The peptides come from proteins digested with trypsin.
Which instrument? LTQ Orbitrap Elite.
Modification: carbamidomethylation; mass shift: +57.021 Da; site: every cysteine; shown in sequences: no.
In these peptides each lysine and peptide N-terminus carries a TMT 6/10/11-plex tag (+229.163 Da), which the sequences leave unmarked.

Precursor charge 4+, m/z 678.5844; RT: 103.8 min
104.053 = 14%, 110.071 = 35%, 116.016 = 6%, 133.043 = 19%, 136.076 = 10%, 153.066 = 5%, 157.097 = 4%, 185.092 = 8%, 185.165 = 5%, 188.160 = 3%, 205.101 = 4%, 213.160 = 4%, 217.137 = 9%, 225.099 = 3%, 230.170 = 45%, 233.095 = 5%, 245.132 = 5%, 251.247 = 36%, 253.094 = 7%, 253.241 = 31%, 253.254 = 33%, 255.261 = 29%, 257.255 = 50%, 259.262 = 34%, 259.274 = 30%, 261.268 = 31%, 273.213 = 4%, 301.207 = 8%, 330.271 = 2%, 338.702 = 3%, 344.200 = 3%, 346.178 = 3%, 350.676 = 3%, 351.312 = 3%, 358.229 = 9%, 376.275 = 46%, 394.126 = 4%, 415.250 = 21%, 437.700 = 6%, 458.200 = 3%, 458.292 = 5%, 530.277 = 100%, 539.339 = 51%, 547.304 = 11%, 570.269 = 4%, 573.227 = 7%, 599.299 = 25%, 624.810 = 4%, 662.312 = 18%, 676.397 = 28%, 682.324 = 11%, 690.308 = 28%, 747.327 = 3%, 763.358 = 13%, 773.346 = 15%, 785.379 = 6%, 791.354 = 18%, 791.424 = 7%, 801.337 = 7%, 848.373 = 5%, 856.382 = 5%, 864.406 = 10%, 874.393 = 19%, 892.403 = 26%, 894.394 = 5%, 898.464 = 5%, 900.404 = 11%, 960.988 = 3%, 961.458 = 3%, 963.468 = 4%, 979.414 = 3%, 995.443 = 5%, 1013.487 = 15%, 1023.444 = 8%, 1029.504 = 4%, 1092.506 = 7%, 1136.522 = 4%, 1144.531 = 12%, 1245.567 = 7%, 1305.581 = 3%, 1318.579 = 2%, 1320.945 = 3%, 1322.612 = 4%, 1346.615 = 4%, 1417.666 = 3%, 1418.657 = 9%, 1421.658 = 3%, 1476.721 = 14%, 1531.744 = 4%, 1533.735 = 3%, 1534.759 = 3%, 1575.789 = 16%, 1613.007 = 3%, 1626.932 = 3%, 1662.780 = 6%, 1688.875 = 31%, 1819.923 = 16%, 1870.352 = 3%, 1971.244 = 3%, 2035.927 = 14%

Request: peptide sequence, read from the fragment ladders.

The neutral mass is 2710.308 Da for the 4+ precursor at m/z 678.5844.

The y series is read from the C-terminus and starts from water plus a proton (19.018):
y1 376.275: +357.257 = K(+229.16)
y2 539.339: +163.064 = Y
y3 676.397: +137.058 = H
y4 791.424: +115.027 = D
y6 963.468: +172.044 = a gap consistent with D + G
y7 1092.506: +129.038 = E
y(n) 1476.721: +384.215 = an unassigned stretch
y(n) 1575.789: +99.068 = V
y(n) 1688.875: +113.086 = L/I
y(n) 1819.923: +131.048 = M
Step from the last y ion to MH+: 891.39 = an unassigned stretch

b ladder, read from the N-terminal end, beginning with a proton (1.007):
b1 301.207: +300.200 = A with the terminal +229.16
b2 358.229: +57.022 = G
b3 415.250: +57.021 = G
b4 530.277: +115.027 = D
b5 690.308: +160.031 = C(+57.02)
b6 791.354: +101.046 = T
b7 892.403: +101.049 = T
b8 1023.444: +131.041 = M
b9 1136.522: +113.078 = L/I
b(n) 2035.927: +899.405 = an unassigned stretch
Step from the last b ion to MH+ less water: 657.38 = an unassigned stretch

Putting the steps together: AGGDCTTMLV[384.215 Da]E[172.044 Da]DHYK. This is not a full sequence. L is written for L/I.

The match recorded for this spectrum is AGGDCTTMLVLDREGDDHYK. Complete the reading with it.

The gap of 384.215 is LDR, calculated 384.212.
The gap of 172.044 is GD, calculated 172.048.
Calculated mass 2710.310 Da; observed 2710.308 Da.

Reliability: confident, 99%
Ion assignments: imm(M) at 104.05 | imm(H) at 110.07 | imm(C(cam)) at 133.04 | imm(Y) at 136.08 | internal LV-28 at 185.17 | internal TM-28 at 205.10 | internal LV at 213.16 | internal ML-28 at 217.14 | internal DH-28 at 225.10 | intact tag at 230.17 | internal TM at 233.10 | internal ML at 245.13 | internal DH at 253.09 | a1 at 273.21 | b1 at 301.21 | y3(2+) at 338.70 | internal MLV at 344.20 | internal TML at 346.18 | b2 at 358.23 | y1 at 376.28 | b3 at 415.25 | internal DREG at 458.20 | b4 at 530.28 | y2 at 539.34 | y8(2+) at 624.81 | a5 at 662.31 | y3 at 676.40 | y9(2+) at 682.32 | b5 at 690.31 | a6 at 763.36 | b6-18 at 773.35 | b6 at 791.35 | y4 at 791.42 | a7 at 864.41 | b7-18 at 874.39 | b7 at 892.40 | y14(2+) at 960.99 | y6 at 963.47 | a8 at 995.44 | b8 at 1023.44 | y7 at 1092.51 | b9 at 1136.52 | y9-17 at 1346.62 | y10 at 1476.72 | y11 at 1575.79 | y12 at 1688.88 | y13 at 1819.92 | b17 at 2035.93